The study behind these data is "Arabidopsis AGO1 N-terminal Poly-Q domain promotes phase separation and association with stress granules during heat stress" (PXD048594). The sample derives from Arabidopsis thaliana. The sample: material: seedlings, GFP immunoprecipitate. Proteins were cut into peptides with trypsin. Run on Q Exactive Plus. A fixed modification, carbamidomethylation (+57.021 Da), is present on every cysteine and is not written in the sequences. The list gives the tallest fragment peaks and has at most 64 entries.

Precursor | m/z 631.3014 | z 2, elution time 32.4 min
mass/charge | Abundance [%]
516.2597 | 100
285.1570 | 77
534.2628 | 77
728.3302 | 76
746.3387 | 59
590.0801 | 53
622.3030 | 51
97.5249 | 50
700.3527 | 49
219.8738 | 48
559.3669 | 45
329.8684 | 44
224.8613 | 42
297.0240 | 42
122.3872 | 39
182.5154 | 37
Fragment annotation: 534.26 y5, 746.34 y7, 516.26 b4, 728.33 b6, 622.30 precursor-18^2
Matches:
1) IMRDPDTGNSR [tentative, 60%]
2) something else [tentative, 40%]